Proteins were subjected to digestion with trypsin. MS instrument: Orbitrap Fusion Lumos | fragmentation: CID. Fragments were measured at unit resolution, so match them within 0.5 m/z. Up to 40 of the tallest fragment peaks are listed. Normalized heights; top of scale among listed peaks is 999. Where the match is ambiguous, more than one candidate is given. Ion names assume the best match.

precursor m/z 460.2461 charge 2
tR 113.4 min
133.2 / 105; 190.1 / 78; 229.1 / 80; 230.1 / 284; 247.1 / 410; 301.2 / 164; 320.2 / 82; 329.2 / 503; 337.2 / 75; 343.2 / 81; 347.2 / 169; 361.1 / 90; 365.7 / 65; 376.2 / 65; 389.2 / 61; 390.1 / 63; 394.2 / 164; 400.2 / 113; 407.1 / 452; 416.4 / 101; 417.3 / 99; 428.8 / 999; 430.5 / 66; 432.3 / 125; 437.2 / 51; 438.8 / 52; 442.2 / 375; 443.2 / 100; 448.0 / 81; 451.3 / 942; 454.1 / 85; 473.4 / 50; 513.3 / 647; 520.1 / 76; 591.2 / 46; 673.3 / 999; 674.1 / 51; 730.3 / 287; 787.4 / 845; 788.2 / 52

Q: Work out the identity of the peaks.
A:
133.2,y1+
190.1,y2+
229.1,y3-H2O+
230.1,y3-NH3+
247.1,y3+
301.2,a1+
329.2,b1+
389.2,y4-H2O+
390.1,y4-NH3+
400.2,b2+
407.1,y4+
451.3,precursor-H2O++
513.3,b3+
520.1,y5+
591.2,y6+
673.3,b4+
674.1,b4+ iso1
730.3,b5+
787.4,b6+

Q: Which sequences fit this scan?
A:
1) [+229.1629]-VALC[+57.0215]GGN (0.99)